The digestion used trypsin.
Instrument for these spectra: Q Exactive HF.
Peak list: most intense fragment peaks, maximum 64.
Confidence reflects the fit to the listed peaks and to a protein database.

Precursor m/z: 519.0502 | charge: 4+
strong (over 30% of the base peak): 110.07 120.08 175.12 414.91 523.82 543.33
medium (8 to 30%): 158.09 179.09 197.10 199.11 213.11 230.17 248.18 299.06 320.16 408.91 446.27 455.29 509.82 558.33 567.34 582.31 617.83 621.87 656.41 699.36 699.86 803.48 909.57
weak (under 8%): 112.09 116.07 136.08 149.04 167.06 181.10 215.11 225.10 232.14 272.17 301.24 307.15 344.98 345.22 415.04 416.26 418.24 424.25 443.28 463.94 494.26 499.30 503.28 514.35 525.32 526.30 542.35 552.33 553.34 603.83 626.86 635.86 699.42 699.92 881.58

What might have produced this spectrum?
[TMT6plex]-ARPELLHSHFIPTIGR, very high

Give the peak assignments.
imm. H	110.07
imm. R-NH3	112.09
imm. F	120.08
y1-NH3	158.09
y1	175.12
int PT-H2O	181.10
int HS-CO	197.10
int PT	199.11
y2-NH3	215.11
int HS	225.10
tag ion	230.17
y2	232.14
y5++	272.17
y3	345.22
b9+++	424.25
y4	446.27
b6++	455.29
b7++	523.82
y5-H2O	525.32
y5-NH3	526.30
y5	543.33
b8-H2O++	558.33
b8++	567.34
b9-H2O++	626.86
b9++	635.86
y6	656.41
y7	803.48
a6	881.58
b6	909.57

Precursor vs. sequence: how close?
The expected m/z is 519.0534, making the error -6.2 ppm.

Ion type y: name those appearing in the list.
y1, y2, y3, y4, y5, y6 and y7.

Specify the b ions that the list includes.
b6, b7, b8 and b9.

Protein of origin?
Ryanodine receptor 1 (RYR1, A0A3Q2ID92), residues 3350 to 3365.